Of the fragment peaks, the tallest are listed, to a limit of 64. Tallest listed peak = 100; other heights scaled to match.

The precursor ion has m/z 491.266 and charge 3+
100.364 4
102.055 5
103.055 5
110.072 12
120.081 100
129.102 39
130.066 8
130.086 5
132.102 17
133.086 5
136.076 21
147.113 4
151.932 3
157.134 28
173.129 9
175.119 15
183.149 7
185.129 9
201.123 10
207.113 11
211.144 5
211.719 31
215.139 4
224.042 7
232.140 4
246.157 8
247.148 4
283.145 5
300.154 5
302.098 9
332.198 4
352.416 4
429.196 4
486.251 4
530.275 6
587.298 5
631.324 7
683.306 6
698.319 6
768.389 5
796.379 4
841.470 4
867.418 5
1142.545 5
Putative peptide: RIMETPIADDVVL - 0.90
Formula: C64H110N16O21S
Theoretical neutral mass: 1470.7752 Da
Explained intensity: 12%
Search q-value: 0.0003
Protein's organism: Bacillus subtilis
Order not fixed by the main ion series: R1-M3, P6-I7, A8-D10
Annotated peaks:
- y(1), 132.102
- b(3)++, 201.123
- b(5), 631.324
- b(4), 530.275
- Imm-E, 102.055
- b(10), 1142.545
- b(7), 841.470

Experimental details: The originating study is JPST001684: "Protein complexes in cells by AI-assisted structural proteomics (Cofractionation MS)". Organism of origin: Bacillus subtilis subsp. subtilis str. 168. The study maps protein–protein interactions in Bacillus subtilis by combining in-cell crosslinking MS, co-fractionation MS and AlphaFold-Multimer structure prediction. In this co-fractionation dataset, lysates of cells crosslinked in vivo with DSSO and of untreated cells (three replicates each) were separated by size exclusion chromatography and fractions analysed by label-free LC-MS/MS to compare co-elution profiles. Experimental condition: strain: 168. Proteins were subjected to digestion with trypsin. For these measurements the instrument was Q Exactive.